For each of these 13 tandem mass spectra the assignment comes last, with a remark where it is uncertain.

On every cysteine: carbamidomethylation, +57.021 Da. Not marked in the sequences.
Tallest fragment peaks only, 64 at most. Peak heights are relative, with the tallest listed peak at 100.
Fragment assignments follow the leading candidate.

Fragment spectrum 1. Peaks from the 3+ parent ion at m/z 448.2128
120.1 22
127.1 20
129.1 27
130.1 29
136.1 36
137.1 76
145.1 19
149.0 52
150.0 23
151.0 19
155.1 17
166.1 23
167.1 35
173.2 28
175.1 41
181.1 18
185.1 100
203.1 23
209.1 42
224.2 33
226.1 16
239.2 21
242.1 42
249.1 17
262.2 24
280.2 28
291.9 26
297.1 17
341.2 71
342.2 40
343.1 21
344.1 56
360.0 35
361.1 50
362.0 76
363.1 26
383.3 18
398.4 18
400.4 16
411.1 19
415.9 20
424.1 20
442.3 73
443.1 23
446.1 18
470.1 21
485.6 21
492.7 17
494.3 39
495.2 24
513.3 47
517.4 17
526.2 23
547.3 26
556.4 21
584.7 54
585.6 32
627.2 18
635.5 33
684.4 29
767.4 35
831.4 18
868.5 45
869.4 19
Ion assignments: 167.1 is y(1)-H2O; 175.1 is a(2); 185.1 is y(1); 203.1 is b(2); 224.2 is y(2)-H2O; 242.1 is y(2); 341.2 is y(3); 411.1 is b(4); 415.9 is b(8)²⁺; 442.3 is y(4); 443.1 is y(4)+i; 492.7 is b(10)-H2O²⁺; 513.3 is y(5); 684.4 is y(7); 831.4 is y(8)
Rank 1: MAAHTM[Oxidation]GNATVGR[Label:13C(6)15N(4)]
Conf.: 0.98
Modifications: oxidation on M6 and a heavy SILAC label on R13
Chemical formula: C46[13C]6H89N15[15N]4O18S2
Theoretical neutral mass: 1341.6157 Da
Explained intensity: 29%
Protein: Lamina-associated polypeptide 2, isoform alpha (TMPO, P42166)
Position in protein: 638-650
Species: Homo sapiens

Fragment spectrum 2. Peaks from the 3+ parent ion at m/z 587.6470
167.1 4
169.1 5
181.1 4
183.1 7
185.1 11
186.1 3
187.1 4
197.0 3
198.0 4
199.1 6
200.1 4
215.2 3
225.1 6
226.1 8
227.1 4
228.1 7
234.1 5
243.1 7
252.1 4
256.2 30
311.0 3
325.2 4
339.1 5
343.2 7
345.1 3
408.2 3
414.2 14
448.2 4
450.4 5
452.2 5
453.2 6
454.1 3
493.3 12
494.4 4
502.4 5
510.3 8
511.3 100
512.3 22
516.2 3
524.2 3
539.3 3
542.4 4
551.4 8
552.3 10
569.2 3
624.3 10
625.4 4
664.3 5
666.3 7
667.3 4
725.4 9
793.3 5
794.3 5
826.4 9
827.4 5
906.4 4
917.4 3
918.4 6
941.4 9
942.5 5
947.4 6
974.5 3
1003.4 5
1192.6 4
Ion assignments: 167.1 is y(1)-H2O; 185.1 is y(1); 215.2 is a(2); 225.1 is b(2)-H2O; 243.1 is b(2); 256.2 is y(2); 325.2 is y(3)-H2O; 339.1 is b(3)-NH3; 343.2 is y(3); 414.2 is y(4); 452.2 is b(4)-H2O; 453.2 is b(4)-NH3; 493.3 is y(5)-H2O; 494.4 is y(5)-H2O+i; 511.3 is y(5); 512.3 is y(5)+i; 551.4 is b(5)-H2O; 552.3 is b(5)-NH3; 624.3 is y(6); 625.4 is y(6)+i; 666.3 is b(6)-H2O; 725.4 is y(7); 826.4 is y(8); 827.4 is y(8)+i; 917.4 is b(8)-H2O; 918.4 is b(8)-NH3; 941.4 is y(9); 942.5 is y(9)+i; 1192.6 is y(11)
Rank 1: QNLNVDK[Label:13C(6)15N(2)]DTTLPASAR[Label:13C(6)15N(4)]
Conf.: 0.99
Modifications: a heavy SILAC label on K7 and a heavy SILAC label on R16
Chemical formula: C60[13C]12H123N17[15N]6O27
Theoretical neutral mass: 1759.9183 Da
Explained intensity: 68%
Protein: Hyaluronan mediated motility receptor (HMMR, O75330)
Position in protein: 52-67
Species: Homo sapiens

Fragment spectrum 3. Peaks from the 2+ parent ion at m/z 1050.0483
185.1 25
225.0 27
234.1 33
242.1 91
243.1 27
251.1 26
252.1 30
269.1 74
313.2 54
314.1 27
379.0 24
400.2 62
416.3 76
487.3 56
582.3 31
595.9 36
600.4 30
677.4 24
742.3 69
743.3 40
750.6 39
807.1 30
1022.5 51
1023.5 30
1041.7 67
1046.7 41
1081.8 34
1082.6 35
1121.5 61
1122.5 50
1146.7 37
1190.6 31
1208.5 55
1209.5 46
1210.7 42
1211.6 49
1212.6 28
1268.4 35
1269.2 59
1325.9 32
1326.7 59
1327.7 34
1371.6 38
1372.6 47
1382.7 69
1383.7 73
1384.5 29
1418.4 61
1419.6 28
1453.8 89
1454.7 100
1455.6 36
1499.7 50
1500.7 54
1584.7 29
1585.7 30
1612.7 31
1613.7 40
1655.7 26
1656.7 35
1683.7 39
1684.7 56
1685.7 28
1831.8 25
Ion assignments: no ion series assigned
Rank 1: unassigned

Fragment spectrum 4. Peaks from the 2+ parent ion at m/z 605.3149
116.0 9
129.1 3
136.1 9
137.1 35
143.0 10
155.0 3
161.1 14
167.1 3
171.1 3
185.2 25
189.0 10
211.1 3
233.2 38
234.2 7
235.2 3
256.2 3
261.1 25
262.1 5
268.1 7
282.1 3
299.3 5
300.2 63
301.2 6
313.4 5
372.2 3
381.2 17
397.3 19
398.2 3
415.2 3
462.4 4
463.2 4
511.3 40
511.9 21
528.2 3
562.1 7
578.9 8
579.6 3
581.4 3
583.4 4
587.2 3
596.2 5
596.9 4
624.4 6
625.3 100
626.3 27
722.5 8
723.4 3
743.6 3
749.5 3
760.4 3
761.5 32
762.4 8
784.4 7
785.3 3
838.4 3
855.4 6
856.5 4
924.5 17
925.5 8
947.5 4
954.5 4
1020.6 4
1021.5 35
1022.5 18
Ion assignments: 136.1 is immonium Y; 161.1 is a(2); 167.1 is y(1)-H2O; 171.1 is b(2)-H2O; 185.2 is y(1); 189.0 is b(2); 268.1 is b(3)-H2O; 282.1 is y(2)-H2O; 300.2 is y(2); 381.2 is y(6)²⁺; 397.3 is y(3)-H2O; 415.2 is y(3); 511.3 is y(8)²⁺ or y(4)-NH3; 528.2 is y(4); 625.3 is y(5); 626.3 is y(5)+i; 761.5 is y(6); 762.4 is y(6)+i; 924.5 is y(7); 925.5 is y(7)+i; 1021.5 is y(8); 1022.5 is y(8)+i
Rank 1: STPYK[Label:13C(6)15N(2)]PIDDR[Label:13C(6)15N(4)]
Conf.: 0.99
Modifications: a heavy SILAC label on K5 and a heavy SILAC label on R10
Chemical formula: C40[13C]12H82N8[15N]6O18
Theoretical neutral mass: 1208.6156 Da
Explained intensity: 61%
Protein: ATPase family gene 2 protein homolog A (AFG2A, Q8NB90)
Position in protein: 250-259
Species: Homo sapiens

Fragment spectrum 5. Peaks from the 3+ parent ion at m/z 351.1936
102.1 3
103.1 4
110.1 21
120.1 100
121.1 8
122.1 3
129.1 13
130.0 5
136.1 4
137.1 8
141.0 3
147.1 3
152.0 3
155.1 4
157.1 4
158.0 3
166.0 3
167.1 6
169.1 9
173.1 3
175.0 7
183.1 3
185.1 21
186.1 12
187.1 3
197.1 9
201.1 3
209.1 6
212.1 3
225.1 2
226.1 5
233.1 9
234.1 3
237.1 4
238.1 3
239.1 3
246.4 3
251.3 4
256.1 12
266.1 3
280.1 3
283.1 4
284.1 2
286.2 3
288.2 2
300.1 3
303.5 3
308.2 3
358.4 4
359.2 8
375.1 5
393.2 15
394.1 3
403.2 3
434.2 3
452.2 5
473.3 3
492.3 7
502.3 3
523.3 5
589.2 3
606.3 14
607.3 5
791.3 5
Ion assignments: 110.1 is immonium H; 120.1 is immonium F; 129.1 is y(2)²⁺; 167.1 is y(1)-H2O; 185.1 is y(1); 197.1 is y(3)²⁺; 233.1 is a(2); 256.1 is y(2); 375.1 is y(3)-H2O; 393.2 is y(3); 394.1 is y(3)+i; 434.2 is b(8)²⁺; 492.3 is y(4); 606.3 is y(5); 607.3 is y(5)+i
Rank 1: FLGQNVHAR[Label:13C(6)15N(4)]
Conf.: 0.99
Modifications: a heavy SILAC label on R9
Chemical formula: C40[13C]6H72N12[15N]4O12
Theoretical neutral mass: 1050.5598 Da
Explained intensity: 55%
Protein: Inositol polyphosphate-4-phosphatase type I A (INPP4A, Q96PE3)
Position in protein: 861-869
Species: Homo sapiens

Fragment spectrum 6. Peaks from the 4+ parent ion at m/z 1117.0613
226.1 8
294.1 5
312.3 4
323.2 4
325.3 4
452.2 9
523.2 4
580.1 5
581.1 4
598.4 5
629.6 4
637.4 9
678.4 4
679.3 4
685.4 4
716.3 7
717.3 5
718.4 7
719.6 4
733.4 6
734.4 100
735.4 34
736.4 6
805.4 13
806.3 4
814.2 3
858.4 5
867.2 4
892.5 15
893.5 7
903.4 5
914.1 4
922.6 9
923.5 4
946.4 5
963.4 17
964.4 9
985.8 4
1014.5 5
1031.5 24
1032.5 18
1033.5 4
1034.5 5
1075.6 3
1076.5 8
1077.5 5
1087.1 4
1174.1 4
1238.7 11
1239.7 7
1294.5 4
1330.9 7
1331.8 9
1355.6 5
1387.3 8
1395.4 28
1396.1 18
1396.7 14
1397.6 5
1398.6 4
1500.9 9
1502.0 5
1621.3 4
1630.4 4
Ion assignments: no ion series assigned
Rank 1: no confident match

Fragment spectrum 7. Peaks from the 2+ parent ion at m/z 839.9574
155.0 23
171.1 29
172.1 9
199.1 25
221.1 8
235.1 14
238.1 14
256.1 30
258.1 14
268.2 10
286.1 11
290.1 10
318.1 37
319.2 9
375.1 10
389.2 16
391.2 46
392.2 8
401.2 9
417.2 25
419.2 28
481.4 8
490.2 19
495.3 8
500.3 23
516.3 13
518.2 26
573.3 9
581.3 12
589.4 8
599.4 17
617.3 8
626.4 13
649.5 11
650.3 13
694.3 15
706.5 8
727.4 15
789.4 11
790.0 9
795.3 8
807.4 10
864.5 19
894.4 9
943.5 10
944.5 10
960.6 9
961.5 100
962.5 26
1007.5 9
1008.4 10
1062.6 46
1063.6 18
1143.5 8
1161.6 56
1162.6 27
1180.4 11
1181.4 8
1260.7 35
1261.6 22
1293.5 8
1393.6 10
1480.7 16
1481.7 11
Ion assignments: 155.0 is y(1); 171.1 is a(2); 199.1 is b(2); 238.1 is b(3)-H2O; 256.1 is b(3); 268.2 is y(2); 391.2 is a(4); 401.2 is b(4)-H2O; 419.2 is b(4); 481.4 is y(8)²⁺; 490.2 is a(5); 495.3 is y(4); 500.3 is b(5)-H2O; 518.2 is b(5); 581.3 is y(10)²⁺; 589.4 is a(6); 599.4 is b(6)-H2O; 617.3 is b(6); 626.4 is y(5); 706.5 is b(13)²⁺; 727.4 is y(6); 789.4 is y(14)²⁺; 864.5 is y(7); 943.5 is y(8)-H2O; 944.5 is y(8)-NH3; 961.5 is y(8); 962.5 is y(8)+i; 1062.6 is y(9); 1063.6 is y(9)+i; 1161.6 is y(10); 1162.6 is y(10)+i; 1260.7 is y(11); 1261.6 is y(11)+i; 1393.6 is b(13)-H2O; 1480.7 is y(13); 1481.7 is y(13)+i
Rank 1: TPGYVVTPHTMNLLK[Label:13C(6)15N(2)]
Conf.: 0.99
Modifications: a heavy SILAC label on K15
Chemical formula: C70[13C]6H123N17[15N]2O21S
Theoretical neutral mass: 1677.9004 Da
Explained intensity: 71%
Protein: Glutamine--tRNA ligase (QARS1, P47897)
Position in protein: 240-254
Species: Homo sapiens

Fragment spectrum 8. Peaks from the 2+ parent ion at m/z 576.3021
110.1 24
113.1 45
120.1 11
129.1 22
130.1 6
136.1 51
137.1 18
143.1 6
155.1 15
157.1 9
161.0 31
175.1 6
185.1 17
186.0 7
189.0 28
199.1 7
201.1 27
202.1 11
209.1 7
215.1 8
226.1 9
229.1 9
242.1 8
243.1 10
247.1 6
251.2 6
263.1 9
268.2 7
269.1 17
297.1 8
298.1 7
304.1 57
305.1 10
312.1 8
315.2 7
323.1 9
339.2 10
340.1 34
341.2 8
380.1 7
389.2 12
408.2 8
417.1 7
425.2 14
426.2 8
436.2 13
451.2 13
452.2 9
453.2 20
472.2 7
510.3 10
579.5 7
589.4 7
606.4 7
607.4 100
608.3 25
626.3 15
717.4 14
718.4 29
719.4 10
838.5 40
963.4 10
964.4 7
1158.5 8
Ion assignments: 155.1 is y(1); 161.0 is a(2); 189.0 is b(2); 251.2 is y(2)-NH3; 268.2 is y(2); 304.1 is b(3); 339.2 is y(3); 389.2 is a(4); 417.1 is b(4); 425.2 is y(8)²⁺; 436.2 is y(4)-NH3; 453.2 is y(4); 510.3 is y(5); 589.4 is y(6)-H2O; 607.4 is y(6); 608.3 is y(6)+i; 717.4 is y(7)-H2O; 718.4 is y(7)-NH3; 719.4 is y(7)-NH3+i; 963.4 is y(9); 964.4 is y(9)+i
Rank 1: GMDLQPGNALK[Label:13C(6)15N(2)]
Conf.: 0.99
Modifications: a heavy SILAC label on K11
Chemical formula: C42[13C]6H82N12[15N]2O16S
Theoretical neutral mass: 1150.5896 Da
Explained intensity: 43%
Protein: Leucine-rich repeat-containing protein 47 (LRRC47, Q8N1G4)
Position in protein: 343-353
Species: Homo sapiens

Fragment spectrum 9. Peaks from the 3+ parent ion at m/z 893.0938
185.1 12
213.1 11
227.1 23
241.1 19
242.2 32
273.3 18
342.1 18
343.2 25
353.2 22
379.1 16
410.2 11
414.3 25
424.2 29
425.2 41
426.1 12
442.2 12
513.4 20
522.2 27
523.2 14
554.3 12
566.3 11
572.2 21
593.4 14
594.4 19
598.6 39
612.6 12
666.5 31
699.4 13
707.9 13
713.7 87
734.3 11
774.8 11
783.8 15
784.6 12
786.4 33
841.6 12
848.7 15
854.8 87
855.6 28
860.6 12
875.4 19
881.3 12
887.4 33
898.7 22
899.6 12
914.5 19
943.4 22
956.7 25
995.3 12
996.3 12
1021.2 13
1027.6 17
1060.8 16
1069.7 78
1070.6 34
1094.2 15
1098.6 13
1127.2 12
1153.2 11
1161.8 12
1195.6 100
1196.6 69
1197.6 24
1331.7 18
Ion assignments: 241.1 is b(2)-NH3; 242.2 is y(2); 343.2 is y(3); 414.3 is y(4); 425.2 is b(3); 426.1 is b(3)+i; 442.2 is b(4)-H3PO4; 513.4 is y(5); 522.2 is b(4)-H2O; 598.6 is y(12)²⁺; 666.5 is y(13)²⁺; 699.4 is y(7); 713.7 is y(20)³⁺; 786.4 is y(8); 841.6 is y(16)²⁺; 860.6 is prec-H3PO4³⁺; 881.3 is b(7); 887.4 is prec-H2O³⁺; 914.5 is y(9); 956.7 is y(18)²⁺; 996.3 is b(8); 1021.2 is y(19)²⁺; 1027.6 is y(10); 1060.8 is y(20)-H2O²⁺; 1069.7 is y(20)²⁺; 1098.6 is y(11); 1127.2 is y(21)²⁺; 1161.8 is y(22)-H3PO4²⁺; 1195.6 is y(12); 1196.6 is y(12)+i; 1331.7 is y(13)
Rank 1: QES[Phospho]DPEDDDVK[Label:13C(6)15N(2)]K[Label:13C(6)15N(2)]PALQSSVVATSK[Label:13C(6)15N(2)]
Conf.: 0.99
Modifications: phosphorylation on S3, a heavy SILAC label on K11, a heavy SILAC label on K12 and a heavy SILAC label on K24
Chemical formula: C89[13C]18H178N23[15N]6O47P
Theoretical neutral mass: 2676.2593 Da
Explained intensity: 59%
Protein: Pinin (PNN, Q9H307)
Position in protein: 98-121
Species: Homo sapiens

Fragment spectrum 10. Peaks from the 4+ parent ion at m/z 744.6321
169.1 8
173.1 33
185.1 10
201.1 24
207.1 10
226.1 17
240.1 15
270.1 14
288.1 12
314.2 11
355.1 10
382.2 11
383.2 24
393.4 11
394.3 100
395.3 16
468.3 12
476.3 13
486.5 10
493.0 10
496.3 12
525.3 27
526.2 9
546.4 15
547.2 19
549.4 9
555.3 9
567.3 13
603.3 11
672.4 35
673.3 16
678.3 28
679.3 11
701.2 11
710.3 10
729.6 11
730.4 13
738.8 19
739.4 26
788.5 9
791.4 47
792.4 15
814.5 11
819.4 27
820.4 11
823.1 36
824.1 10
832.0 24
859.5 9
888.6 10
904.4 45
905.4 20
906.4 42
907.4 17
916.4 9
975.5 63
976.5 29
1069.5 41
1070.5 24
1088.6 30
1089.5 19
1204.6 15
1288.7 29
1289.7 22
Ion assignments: 226.1 is y(2); 394.3 is y(4); 395.3 is y(4)+i; 476.3 is a(4); 525.3 is y(5); 526.2 is y(5)+i; 546.4 is b(9)²⁺; 672.4 is y(6); 673.3 is y(6)+i; 710.3 is b(12)²⁺; 738.8 is b(13)²⁺; 788.5 is b(14)²⁺; 819.4 is y(7); 820.4 is y(7)+i; 823.1 is b(15)-H2O²⁺; 832.0 is b(15)²⁺; 859.5 is b(7); 906.4 is y(8); 907.4 is y(8)+i; 1069.5 is y(9); 1070.5 is y(9)+i; 1204.6 is b(10)
Rank 1: TEHK[Label:13C(6)15N(2)]LEITMLSQGVSMLYSFFMPAAK[Label:13C(6)15N(2)]
Conf.: 0.99
Modifications: a heavy SILAC label on K4 and a heavy SILAC label on K26
Chemical formula: C122[13C]12H211N27[15N]4O38S3
Theoretical neutral mass: 2974.4977 Da
Explained intensity: 41%
Protein: Ubiquitin-like modifier-activating enzyme 1 (UBA1, P22314)
Position in protein: 981-1006
Species: Homo sapiens

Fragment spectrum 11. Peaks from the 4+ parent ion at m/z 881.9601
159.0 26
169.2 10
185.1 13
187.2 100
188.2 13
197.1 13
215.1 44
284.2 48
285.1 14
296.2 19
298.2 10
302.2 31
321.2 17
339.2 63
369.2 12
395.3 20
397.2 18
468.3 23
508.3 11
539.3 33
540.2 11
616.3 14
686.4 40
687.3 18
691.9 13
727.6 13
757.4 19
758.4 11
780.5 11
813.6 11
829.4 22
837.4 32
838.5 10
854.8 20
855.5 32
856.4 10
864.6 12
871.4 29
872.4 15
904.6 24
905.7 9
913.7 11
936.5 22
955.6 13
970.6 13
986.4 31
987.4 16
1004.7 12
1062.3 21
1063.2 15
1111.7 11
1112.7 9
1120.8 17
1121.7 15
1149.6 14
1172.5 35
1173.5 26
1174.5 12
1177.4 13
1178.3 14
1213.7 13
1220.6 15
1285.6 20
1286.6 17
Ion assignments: 159.0 is immonium W; 185.1 is y(1); 187.2 is a(2); 197.1 is b(2)-H2O; 215.1 is b(2); 284.2 is b(3)-H2O; 302.2 is b(3); 321.2 is y(3)-H2O; 339.2 is y(3); 397.2 is b(4)-H2O; 468.3 is y(4); 539.3 is y(5); 540.2 is y(5)+i; 686.4 is y(6); 687.3 is y(6)+i; 757.4 is y(7); 758.4 is y(7)+i; 871.4 is y(8); 872.4 is y(8)+i; 904.6 is b(9)-H2O; 905.7 is b(9)-H2O+i; 986.4 is y(9); 987.4 is y(9)+i; 1062.3 is b(21)-H2O²⁺; 1111.7 is b(22)-H2O²⁺ or y(20)²⁺; 1120.8 is b(22)²⁺; 1172.5 is y(10); 1173.5 is y(10)+i; 1177.4 is b(23)²⁺; 1285.6 is y(11); 1286.6 is y(11)+i
Rank 1: TLSLPVVVIVHGSQDHNATATVLWDNAFAEPGR[Label:13C(6)15N(4)]
Conf.: 0.99
Modifications: a heavy SILAC label on R33
Chemical formula: C151[13C]6H244N40[15N]4O48
Theoretical neutral mass: 3523.8087 Da
Explained intensity: 62%
Protein: Signal transducer and activator of transcription 5A (STAT5A, P42229)
Position in protein: 461-493
Species: Homo sapiens

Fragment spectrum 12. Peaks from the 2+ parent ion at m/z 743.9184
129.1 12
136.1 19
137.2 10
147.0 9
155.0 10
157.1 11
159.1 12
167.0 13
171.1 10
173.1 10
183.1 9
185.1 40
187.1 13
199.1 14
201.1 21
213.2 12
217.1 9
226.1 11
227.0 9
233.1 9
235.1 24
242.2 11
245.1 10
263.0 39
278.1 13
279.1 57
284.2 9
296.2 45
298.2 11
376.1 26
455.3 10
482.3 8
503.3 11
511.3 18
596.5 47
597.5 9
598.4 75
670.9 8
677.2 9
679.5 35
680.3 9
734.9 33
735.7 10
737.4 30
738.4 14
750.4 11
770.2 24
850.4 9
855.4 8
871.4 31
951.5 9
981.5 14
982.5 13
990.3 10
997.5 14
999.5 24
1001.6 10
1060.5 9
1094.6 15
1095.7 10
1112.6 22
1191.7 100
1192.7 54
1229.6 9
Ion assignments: 167.0 is y(1)-H2O; 185.1 is y(1); 278.1 is b(2)-H2O; 279.1 is b(2)-NH3; 296.2 is b(2); 376.1 is b(3)-NH3; 511.3 is y(5); 596.5 is y(11)²⁺; 679.5 is y(12)²⁺; 734.9 is prec-H2O²⁺; 737.4 is y(7); 738.4 is y(7)+i; 750.4 is b(6); 850.4 is y(8); 997.5 is y(9); 1094.6 is y(10); 1095.7 is y(10)+i; 1191.7 is y(11); 1192.7 is y(11)+i
Rank 1: ER[Label:13C(6)15N(4)]PPFIPEGVVAR[Label:13C(6)15N(4)]
Conf.: 0.99
Modifications: a heavy SILAC label on R2 and a heavy SILAC label on R13
Chemical formula: C55[13C]12H107N11[15N]8O18
Theoretical neutral mass: 1485.8207 Da
Explained intensity: 47%
Protein: GTP-binding protein 4 (GTPBP4, Q9BZE4)
Position in protein: 372-384
Species: Homo sapiens

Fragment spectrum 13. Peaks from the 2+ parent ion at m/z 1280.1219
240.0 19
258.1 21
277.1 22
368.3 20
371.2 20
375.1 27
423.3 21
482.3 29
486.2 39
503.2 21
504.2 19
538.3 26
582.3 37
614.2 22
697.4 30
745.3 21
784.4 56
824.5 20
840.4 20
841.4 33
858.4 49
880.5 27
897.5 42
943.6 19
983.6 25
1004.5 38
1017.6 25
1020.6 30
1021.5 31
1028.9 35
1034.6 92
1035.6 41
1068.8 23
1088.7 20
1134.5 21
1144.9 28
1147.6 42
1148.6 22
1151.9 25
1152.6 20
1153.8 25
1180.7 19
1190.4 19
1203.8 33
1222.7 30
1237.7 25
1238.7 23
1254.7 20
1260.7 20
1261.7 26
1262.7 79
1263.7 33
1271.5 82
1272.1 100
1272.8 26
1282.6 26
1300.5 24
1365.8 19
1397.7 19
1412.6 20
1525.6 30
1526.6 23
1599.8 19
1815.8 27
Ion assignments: 240.0 is b(2)-H2O; 258.1 is b(2); 368.3 is y(3); 371.2 is b(3)-H2O; 482.3 is y(4); 486.2 is b(4)-H2O; 504.2 is b(4); 614.2 is b(5)-H2O; 697.4 is y(6); 745.3 is b(6); 784.4 is y(7); 880.5 is y(8)-NH3; 897.5 is y(8); 1017.6 is y(9)-NH3; 1028.9 is y(18)²⁺; 1034.6 is y(9); 1035.6 is y(9)+i; 1134.5 is a(10); 1147.6 is y(10); 1148.6 is y(10)+i; 1151.9 is y(20)²⁺; 1260.7 is y(11); 1271.5 is prec-H2O²⁺; 1282.6 is b(11)-NH3; 1397.7 is y(12); 1412.6 is b(12); 1525.6 is b(13); 1526.6 is b(13)+i
Rank 1: EQMDQISESNHLIHLSNTNNVK[Label:13C(6)15N(2)]
Conf.: 0.99
Modifications: a heavy SILAC label on K22
Chemical formula: C99[13C]6H171N31[15N]2O39S
Theoretical neutral mass: 2558.2275 Da
Explained intensity: 46%
Protein: Exocyst complex component 1 (EXOC1, Q9NV70)
Position in protein: 247-268
Species: Homo sapiens

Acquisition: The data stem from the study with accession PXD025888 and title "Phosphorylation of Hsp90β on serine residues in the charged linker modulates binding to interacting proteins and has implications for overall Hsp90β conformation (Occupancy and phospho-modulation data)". The sample under study is from Homo sapiens. Spectra were acquired on Orbitrap Fusion. The fragment scans are low resolution (about ±0.5 m/z).